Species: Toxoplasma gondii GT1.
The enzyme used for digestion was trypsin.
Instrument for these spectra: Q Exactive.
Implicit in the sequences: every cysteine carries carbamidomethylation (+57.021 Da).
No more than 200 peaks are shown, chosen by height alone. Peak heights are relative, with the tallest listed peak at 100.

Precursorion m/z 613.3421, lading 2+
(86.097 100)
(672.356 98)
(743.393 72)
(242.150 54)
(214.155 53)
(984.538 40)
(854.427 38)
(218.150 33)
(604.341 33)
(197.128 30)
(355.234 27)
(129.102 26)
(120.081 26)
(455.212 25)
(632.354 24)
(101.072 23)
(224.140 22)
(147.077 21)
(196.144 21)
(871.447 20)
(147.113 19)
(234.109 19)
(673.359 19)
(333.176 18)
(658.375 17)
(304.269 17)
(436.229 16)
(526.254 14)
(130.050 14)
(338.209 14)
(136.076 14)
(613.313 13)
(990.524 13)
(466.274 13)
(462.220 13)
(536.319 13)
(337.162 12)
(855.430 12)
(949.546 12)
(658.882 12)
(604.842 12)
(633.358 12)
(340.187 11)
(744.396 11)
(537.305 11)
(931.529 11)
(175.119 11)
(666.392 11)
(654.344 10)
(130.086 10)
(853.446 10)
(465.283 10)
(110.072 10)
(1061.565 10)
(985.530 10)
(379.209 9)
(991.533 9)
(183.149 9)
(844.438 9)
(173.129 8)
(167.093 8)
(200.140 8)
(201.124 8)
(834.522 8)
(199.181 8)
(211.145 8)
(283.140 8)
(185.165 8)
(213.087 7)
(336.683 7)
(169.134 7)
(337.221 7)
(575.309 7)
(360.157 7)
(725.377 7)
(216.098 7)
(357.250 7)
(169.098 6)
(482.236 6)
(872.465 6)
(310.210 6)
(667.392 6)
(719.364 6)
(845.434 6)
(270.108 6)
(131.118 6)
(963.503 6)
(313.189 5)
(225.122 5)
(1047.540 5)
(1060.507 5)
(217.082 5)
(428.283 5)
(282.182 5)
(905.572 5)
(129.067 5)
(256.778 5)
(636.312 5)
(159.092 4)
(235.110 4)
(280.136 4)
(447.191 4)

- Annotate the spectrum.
  86.10 imm(L/I), 672.36 y_6, 743.39 y_7, 242.15 b_2, 214.16 a_2, 984.54 y_9, 854.43 y_8-NH3, 218.15 y_2, 604.34 precursor-H2O++, 355.23 b_3, 129.10 y_1-H2O, 455.21 PLED internal, 101.07 a_1, 224.14 b_2-H2O, 871.45 y_8, 147.11 y_1, 673.36 y_6 iso1, 333.18 y_3, 436.23 y_8++, 526.25 PLEDA internal, 338.21 b_3-NH3, 990.52 b_9-H2O, 462.22 y_4, 536.32 b_5-H2O, 855.43 y_8-NH3 iso1, 604.84 precursor-H2O++ iso1, 340.19 PLE internal, 744.40 y_7 iso1, 537.31 b_5-NH3, 654.34 y_6-H2O, 130.09 y_1-NH3, 853.45 y_8-H2O, 465.28 b_4-H2O, 1061.57 b_10-H2O, 991.53 b_9-H2O iso1, 183.15 PL-CO internal, 200.14 y_2-H2O, 201.12 y_2-NH3, 211.15 PL internal, 336.68 y_6++, 337.22 b_3-H2O, 575.31 y_5, 725.38 y_7-H2O, 169.10 AP internal, 313.19 LQA internal, 225.12 b_2-NH3, 282.18 APL internal

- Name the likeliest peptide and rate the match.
  QLLQAPLEDAK
Estimated confidence: very strong
Runners-up: -

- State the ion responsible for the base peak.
  m/z 86.097 represents imm(L/I), namely the immonium ion of leucine or isoleucine.